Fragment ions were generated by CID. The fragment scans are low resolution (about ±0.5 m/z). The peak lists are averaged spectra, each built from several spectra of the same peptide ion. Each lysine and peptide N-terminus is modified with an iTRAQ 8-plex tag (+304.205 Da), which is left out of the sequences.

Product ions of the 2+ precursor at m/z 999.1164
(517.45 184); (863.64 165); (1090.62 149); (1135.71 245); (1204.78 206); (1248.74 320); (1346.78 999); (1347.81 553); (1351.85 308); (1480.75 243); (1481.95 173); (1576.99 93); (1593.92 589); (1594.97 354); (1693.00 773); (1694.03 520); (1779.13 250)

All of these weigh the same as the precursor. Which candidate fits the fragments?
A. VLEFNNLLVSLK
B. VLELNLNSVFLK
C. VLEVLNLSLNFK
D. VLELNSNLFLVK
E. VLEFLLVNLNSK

A
Count of matched b and y ions: 8 for A, 4 for B, 4 for C, 4 for D and 5 for E.

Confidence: 99%
Peaks accounted for: {"y5": 863.64, "y7": 1090.62, "y8": 1204.78, "y9": 1351.85, "y10": 1480.75, "y11": 1593.92, "b2": 517.45, "b9": 1346.78, "y11-17": 1576.99, "b9+i": 1347.81, "y10+i": 1481.95, "y11+i": 1594.97}